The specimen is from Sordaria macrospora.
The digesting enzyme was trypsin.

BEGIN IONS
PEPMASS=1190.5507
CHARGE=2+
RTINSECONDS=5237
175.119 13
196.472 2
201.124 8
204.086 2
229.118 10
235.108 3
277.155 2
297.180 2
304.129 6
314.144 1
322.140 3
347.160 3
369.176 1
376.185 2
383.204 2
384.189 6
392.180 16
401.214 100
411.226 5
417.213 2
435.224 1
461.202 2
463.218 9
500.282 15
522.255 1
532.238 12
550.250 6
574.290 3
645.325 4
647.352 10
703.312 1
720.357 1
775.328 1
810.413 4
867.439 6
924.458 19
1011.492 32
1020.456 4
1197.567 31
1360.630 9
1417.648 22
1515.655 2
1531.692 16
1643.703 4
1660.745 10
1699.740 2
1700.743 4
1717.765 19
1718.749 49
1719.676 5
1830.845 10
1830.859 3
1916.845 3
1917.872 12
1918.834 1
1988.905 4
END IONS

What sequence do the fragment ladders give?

The precursor sits at m/z 1190.5507 with charge 2+, so the neutral mass is 2379.087 Da.

y ions, from the C-terminus, starting at water plus a proton (19.018):
y1 175.119: +156.101 = R
y3 401.214: +226.095 = perhaps E + P (order unknown)
y4 500.282: +99.068 = V
y5 647.352: +147.070 = F
y6 810.413: +163.061 = Y
y7 867.439: +57.026 = G
y8 924.458: +57.019 = G
y9 1011.492: +87.034 = S
y10 1197.567: +186.075 = W
y11 1360.630: +163.063 = Y
y12 1417.648: +57.018 = G
y13 1531.692: +114.044 = N
y14 1660.745: +129.053 = E
y15 1717.765: +57.020 = G
y16 1830.845: +113.080 = L/I
y17 1917.872: +87.027 = S
y18 1988.905: +71.033 = A
Interval from the last y ion to the full peptide (MH+): 391.19 = unidentified residues

We read the b series from the N-terminus, starting from a proton (1.007):
b2 229.118: +228.111 = perhaps D + L/I, or E + V, or M + P (order unknown)
b3 392.180: +163.062 = Y
b4 463.218: +71.038 = A
b5 550.250: +87.032 = S
b7 720.357: +170.107 = perhaps A + V, or G + L/I (order unknown)
b(n) 1020.456: +300.099 = unidentified residues

The steps fix [228.111]YASLGENGYWSGGYFV[226.095]R, where a mass stands for residues that they leave open. Each L may be isoleucine.

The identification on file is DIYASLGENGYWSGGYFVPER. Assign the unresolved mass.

DI weighs 228.111, for the gap of 228.111.
PE weighs 226.095, for the gap of 226.095.
The peptide's calculated mass is 2379.081 Da.

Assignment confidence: 0.99
Interpreted peaks: 175.119 y1, 401.214 y3, 500.282 y4, 647.352 y5, 810.413 y6, 867.439 y7, 924.458 y8, 1011.492 y9, 1197.567 y10, 1360.630 y11, 1417.648 y12, 1531.692 y13, 1660.745 y14, 1717.765 y15, 1830.845 y16, 1917.872 y17, 1988.905 y18, 229.118 b2, 392.180 b3, 463.218 b4, 550.250 b5, 720.357 b7, 1020.456 b10, 383.204 y3-H2O, 384.189 y3-NH3, 1643.703 y14-NH3, 1699.740 y15-H2O, 1700.743 y15-NH3, 532.238 b5-H2O, 645.325 b6-H2O, 201.124 a2, 435.224 a4, 522.255 a5, 235.108 internal YA, 277.155 internal IY, 304.129 internal YAS-H2O, 322.140 internal YAS